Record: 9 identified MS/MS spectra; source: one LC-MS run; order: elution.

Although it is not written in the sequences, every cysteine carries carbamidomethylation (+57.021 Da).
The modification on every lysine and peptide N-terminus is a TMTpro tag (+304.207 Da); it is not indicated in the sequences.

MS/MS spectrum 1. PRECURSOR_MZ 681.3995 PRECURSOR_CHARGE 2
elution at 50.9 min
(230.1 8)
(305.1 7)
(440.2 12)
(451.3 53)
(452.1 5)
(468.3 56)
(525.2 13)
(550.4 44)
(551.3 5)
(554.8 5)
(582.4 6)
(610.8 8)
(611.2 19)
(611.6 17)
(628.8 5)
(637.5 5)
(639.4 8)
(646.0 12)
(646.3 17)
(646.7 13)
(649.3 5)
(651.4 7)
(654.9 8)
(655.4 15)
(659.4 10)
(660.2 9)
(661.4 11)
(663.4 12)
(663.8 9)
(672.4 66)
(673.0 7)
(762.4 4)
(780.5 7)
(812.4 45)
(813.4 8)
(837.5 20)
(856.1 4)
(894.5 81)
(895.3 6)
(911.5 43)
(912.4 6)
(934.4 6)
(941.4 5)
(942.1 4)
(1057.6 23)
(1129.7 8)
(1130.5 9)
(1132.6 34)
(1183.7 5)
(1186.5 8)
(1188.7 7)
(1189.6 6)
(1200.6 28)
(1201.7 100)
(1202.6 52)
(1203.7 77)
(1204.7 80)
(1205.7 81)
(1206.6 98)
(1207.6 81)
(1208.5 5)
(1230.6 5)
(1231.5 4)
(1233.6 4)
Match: YGGTEVK (99%)
Elemental formula: C49[13C]14H102N10[15N]4O18 | Bonds covered: 5 of 6 | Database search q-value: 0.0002 | Residues whose order the peaks leave open: T4-E5
Peak labels:
440.2 a1+
451.3 y1+
452.1 y1+ M+1
468.3 b1+
525.2 b2+
550.4 y2+
551.3 y2+ M+1
582.4 b3+
661.4 y3-H2O+
672.4 parent-H2O++
762.4 y4-H2O+
780.5 y4+
812.4 b5+
813.4 b5+ M+1
837.5 y5+
894.5 y6+
895.3 y6+ M+1
911.5 b6+
912.4 b6+ M+1

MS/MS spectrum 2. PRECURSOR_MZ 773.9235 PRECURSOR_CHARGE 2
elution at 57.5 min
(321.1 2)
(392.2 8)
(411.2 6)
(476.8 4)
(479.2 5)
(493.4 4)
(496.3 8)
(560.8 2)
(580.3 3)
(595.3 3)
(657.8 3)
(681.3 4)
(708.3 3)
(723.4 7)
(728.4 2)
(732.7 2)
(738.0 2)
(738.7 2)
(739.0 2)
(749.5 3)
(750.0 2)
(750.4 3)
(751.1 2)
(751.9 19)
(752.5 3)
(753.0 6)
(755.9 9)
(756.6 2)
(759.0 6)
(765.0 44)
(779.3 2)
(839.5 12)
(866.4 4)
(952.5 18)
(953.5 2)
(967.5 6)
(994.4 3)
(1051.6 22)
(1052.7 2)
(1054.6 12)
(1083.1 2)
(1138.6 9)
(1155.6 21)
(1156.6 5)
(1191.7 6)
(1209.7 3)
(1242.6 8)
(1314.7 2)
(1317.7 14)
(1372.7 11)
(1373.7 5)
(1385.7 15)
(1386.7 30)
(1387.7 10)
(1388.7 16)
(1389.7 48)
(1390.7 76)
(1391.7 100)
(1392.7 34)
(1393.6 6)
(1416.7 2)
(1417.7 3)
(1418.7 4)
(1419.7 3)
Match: STSTSALVSAYR (99%)
Elemental formula: C60[13C]7H112N16[15N]2O23 | Bonds covered: 10 of 11 | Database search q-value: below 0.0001 | Residues whose order the peaks leave open: S5-A6
Peak labels:
321.1 y2-NH3+
392.2 b1+
479.2 y4-NH3+
493.4 b2+
496.3 y4+
580.3 b3+
595.3 y5+
681.3 b4+
708.3 y6+
750.4 b5-H2O+
765.0 parent-H2O++
839.5 b6+
866.4 y8+
952.5 b7+
953.5 b7+ M+1
967.5 y9+
1051.6 b8+
1052.7 b8+ M+1
1054.6 y10+
1138.6 b9+
1155.6 y11+
1156.6 y11+ M+1
1191.7 b10-H2O+
1209.7 b10+
1372.7 b11+
1373.7 b11+ M+1

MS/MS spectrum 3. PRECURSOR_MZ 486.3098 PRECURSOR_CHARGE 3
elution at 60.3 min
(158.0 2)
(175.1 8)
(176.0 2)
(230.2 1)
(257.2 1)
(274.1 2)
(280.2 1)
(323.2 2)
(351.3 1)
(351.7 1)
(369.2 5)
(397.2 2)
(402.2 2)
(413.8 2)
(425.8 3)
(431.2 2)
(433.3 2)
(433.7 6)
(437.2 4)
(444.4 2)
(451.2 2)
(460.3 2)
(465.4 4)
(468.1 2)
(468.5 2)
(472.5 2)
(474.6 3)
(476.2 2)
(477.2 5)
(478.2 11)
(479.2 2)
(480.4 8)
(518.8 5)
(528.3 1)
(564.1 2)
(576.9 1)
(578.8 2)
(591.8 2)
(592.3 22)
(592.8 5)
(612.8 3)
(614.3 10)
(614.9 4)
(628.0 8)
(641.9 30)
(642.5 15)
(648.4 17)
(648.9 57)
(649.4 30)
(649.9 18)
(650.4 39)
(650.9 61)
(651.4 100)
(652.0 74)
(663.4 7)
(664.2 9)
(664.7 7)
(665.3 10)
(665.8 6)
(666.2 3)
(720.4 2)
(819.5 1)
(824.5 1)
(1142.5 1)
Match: KIEGFVR (90%)
Elemental formula: C55[13C]14H115N13[15N]4O16 | Bonds covered: 6 of 6 | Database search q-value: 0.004 | Residues whose order the peaks leave open: none
Peak labels:
175.1 y1+
369.2 b1++
425.8 b2++
478.2 y4+
479.2 y4+ M+1
480.4 parent-H2O+++
518.8 b4++
592.3 b5++
641.9 b6++

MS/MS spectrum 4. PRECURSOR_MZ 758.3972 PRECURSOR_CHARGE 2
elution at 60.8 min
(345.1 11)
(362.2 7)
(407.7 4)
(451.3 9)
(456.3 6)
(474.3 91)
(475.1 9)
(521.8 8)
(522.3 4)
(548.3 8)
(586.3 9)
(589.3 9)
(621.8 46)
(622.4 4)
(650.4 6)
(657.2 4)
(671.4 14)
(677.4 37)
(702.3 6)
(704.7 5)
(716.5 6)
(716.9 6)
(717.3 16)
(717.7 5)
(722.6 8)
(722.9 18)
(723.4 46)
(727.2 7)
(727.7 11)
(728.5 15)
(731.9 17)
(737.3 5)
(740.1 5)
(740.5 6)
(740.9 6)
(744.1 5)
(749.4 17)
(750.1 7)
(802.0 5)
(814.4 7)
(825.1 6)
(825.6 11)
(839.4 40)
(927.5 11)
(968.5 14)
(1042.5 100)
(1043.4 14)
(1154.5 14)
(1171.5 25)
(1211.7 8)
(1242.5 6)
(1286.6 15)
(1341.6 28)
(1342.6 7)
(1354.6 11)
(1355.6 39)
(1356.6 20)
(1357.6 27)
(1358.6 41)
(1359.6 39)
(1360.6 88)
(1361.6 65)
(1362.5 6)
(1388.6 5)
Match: GWEHLDEAVR (99%)
Elemental formula: C61[13C]7H103N17[15N]2O20 | Bonds covered: 9 of 9 | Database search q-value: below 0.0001 | Residues whose order the peaks leave open: none
Peak labels:
345.1 y3+
362.2 b1+
456.3 y4-H2O+
474.3 y4+
475.1 y4+ M+1
521.8 b6++
548.3 b2+
586.3 b7++
589.3 y5+
621.8 b8++
671.4 b9++
677.4 b3+
702.3 y6+
749.4 parent-H2O++
814.4 b4+
839.4 y7+
927.5 b5+
968.5 y8+
1042.5 b6+
1043.4 b6+ M+1
1154.5 y9+
1171.5 b7+
1242.5 b8+
1341.6 b9+
1342.6 b9+ M+1

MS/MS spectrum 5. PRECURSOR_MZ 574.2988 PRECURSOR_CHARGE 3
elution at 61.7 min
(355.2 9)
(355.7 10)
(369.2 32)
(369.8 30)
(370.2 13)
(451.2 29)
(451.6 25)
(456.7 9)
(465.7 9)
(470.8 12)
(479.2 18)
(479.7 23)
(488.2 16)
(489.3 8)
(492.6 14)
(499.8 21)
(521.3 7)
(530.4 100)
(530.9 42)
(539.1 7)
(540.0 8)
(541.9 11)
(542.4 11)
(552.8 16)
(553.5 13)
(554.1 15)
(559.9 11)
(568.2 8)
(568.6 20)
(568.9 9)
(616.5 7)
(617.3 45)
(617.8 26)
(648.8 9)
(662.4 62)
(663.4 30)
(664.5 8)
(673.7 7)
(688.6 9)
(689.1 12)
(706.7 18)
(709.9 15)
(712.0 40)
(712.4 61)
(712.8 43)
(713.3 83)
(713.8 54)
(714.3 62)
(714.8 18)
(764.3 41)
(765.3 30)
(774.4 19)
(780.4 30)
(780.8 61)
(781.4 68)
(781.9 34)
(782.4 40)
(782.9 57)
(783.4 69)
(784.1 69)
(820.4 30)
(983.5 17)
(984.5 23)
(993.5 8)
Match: ELDGTHFELAER (99%)
Elemental formula: C69[13C]7H118N18[15N]2O25 | Bonds covered: 7 of 11 | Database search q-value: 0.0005 | Residues whose order the peaks leave open: E1-D3, G4-T5, E11-R12
Peak labels:
451.2 y7++
479.7 b6++
488.2 y4+
521.3 y9-H2O++
530.4 y9++
552.8 b7++
568.6 parent-H2O+++
617.3 y5+
662.4 b3+
663.4 b3+ M+1
673.7 b9++
709.9 b10++
764.3 y6+
820.4 b5+

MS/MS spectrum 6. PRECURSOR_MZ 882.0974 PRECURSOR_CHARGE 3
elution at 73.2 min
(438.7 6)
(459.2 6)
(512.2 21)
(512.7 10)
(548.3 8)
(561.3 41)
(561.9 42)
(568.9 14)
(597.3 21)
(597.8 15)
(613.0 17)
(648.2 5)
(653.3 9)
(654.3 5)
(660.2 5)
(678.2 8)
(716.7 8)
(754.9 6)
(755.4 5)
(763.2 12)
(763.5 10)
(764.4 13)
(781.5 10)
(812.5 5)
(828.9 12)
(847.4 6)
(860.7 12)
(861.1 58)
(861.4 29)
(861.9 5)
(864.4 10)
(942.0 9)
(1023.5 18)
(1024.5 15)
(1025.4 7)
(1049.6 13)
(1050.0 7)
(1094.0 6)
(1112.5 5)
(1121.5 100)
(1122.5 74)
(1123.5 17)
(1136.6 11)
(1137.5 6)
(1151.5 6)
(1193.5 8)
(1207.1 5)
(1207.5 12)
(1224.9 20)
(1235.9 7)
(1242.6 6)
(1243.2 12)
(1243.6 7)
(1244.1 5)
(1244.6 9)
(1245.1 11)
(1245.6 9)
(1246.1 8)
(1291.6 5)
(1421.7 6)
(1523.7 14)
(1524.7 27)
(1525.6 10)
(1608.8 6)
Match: DIDDLM[Oxidation]LGCGLPGGEQGHNLGR (99%)
Elemental formula: C103[13C]7H179N31[15N]2O38S2 | Bonds covered: 12 of 21 | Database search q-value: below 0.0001 | Residues whose order the peaks leave open: D1-D3, D4-L5, G10-L11, G13-E15, G17-H18, N19-L20, G21-R22
Peak labels:
438.7 b5++
459.2 y4+
512.2 b6++
561.3 y11++
568.9 b7++
597.3 b8++
648.2 b3+
653.3 y6+
654.3 y6+ M+1
754.9 y15++
764.4 y7-NH3+
781.5 y7+
1023.5 b6+
1024.5 y10+
1025.4 y10+ M+1
1094.0 b18++
1121.5 y11+
1122.5 y11+ M+1
1136.6 b7+
1137.5 b7+ M+1
1193.5 b8+
1207.5 b20++
1291.6 y13+
1523.7 b11+

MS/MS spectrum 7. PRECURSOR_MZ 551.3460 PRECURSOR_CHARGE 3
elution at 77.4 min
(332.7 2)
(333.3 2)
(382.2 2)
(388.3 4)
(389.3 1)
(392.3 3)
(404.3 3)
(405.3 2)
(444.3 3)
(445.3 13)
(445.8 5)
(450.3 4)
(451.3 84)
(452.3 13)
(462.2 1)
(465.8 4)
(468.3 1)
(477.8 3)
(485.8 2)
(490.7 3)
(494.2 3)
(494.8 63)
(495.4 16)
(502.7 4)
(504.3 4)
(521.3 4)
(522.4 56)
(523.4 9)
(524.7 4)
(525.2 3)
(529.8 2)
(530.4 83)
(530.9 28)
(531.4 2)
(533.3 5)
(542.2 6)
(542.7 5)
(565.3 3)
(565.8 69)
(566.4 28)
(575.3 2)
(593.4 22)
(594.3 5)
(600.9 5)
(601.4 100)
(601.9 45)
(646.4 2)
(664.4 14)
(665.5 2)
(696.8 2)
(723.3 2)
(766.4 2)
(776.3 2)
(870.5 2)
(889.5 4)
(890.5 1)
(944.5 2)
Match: LATADLVAAAK (99%)
Elemental formula: C62[13C]14H132N14[15N]4O21 | Bonds covered: 5 of 10 | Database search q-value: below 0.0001 | Residues whose order the peaks leave open: L1-L6
Peak labels:
332.7 y4++
445.3 b6++
451.3 y1+
452.3 y1+ M+1
494.8 b7++
504.3 y2-H2O+
521.3 b8-H2O++
522.4 y2+
523.4 y2+ M+1
530.4 b8++
565.8 b9++
575.3 y3-H2O+
593.4 y3+
594.3 y3+ M+1
601.4 b10++
664.4 y4+
665.5 y4+ M+1
889.5 b6+
890.5 b6+ M+1

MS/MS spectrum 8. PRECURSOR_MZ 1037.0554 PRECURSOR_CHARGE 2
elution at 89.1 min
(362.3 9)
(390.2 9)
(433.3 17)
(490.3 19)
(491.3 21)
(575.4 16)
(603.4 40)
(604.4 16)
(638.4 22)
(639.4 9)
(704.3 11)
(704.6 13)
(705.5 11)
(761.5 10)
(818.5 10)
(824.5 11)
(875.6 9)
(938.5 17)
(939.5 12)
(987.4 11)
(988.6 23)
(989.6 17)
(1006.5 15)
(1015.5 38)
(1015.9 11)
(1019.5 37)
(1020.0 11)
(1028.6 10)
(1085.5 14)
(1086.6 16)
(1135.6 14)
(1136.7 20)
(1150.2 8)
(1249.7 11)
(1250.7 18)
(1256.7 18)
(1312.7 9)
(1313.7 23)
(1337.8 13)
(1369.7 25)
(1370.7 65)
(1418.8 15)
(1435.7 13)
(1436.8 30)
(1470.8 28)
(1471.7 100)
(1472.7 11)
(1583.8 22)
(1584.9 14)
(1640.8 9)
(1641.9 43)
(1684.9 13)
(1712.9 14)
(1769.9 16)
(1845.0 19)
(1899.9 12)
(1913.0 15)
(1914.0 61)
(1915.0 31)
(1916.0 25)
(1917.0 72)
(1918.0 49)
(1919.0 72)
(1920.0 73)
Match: GAGITGGGLFNSVFTGTGR (99%)
Elemental formula: C85[13C]7H146N24[15N]2O28 | Bonds covered: 14 of 18 | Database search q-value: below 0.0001 | Residues whose order the peaks leave open: S12-V13, G16-R19
Peak labels:
362.3 b1+
390.2 y4+
433.3 b2+
490.3 b3+
491.3 y5+
575.4 a4+
603.4 b4+
604.4 b4+ M+1
638.4 y6+
639.4 y6+ M+1
704.6 b5+
761.5 b6+
818.5 b7+
824.5 y8+
875.6 b8+
938.5 y9+
939.5 y9+ M+1
988.6 b9+
989.6 b9+ M+1
1085.5 y10+
1135.6 b10+
1249.7 b11+
1312.7 y13+
1369.7 y14+
1418.8 b13-NH3+
1435.7 b13+
1470.8 y15+
1583.8 y16+
1584.9 y16+ M+1
1640.8 y17+

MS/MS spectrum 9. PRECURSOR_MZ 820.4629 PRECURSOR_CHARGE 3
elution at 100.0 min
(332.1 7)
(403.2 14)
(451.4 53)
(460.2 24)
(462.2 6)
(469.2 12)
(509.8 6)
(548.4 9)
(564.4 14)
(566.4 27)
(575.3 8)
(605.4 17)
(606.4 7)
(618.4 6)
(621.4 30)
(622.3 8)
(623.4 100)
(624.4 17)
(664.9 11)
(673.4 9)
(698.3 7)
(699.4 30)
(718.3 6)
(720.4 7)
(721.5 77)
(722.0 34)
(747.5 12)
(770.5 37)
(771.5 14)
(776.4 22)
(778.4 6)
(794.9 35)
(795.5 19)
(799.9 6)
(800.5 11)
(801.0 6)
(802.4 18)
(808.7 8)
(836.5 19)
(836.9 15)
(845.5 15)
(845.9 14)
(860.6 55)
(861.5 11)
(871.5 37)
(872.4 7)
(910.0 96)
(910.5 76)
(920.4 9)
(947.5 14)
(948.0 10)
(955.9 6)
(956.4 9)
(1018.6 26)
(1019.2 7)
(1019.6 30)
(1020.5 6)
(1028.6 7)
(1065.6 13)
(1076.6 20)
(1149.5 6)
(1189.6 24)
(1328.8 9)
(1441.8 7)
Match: VTLELPADGQLFTFGDK (99%)
Elemental formula: C101[13C]14H181N21[15N]4O33 | Bonds covered: 10 of 16 | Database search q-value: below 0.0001 | Residues whose order the peaks leave open: V1-L3, P6-Q10
Peak labels:
451.4 y1+
509.8 y6++
548.4 y2-H2O+
566.4 y2+
605.4 y3-H2O+
618.4 b3+
621.4 y8-H2O++
623.4 y3+
624.4 y3+ M+1
664.9 b10++
721.5 b11++
747.5 b4+
770.5 y4+
771.5 y4+ M+1
794.9 b12++
800.5 y12++
836.5 b13-H2O++
845.5 b13++
860.6 b5+
861.5 b5+ M+1
871.5 y5+
872.4 y5+ M+1
910.0 b14-H2O++
947.5 b15++
1018.6 y6+
1019.6 y16-H2O++
1328.8 b10+
1441.8 b11+

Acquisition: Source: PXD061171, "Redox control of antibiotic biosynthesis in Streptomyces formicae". Organism of origin: Streptomyces formicae. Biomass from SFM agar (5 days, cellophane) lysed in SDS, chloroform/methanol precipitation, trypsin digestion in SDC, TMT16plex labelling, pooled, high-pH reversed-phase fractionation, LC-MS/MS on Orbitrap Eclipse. Sample conditions: material: whole-cell biomass; medium: SFM agar; time: 5 days growth. The digestion used trypsin. The fragmentation method was CID, and the measurements were made on Orbitrap Eclipse. Fragment tolerance: 0.5 m/z.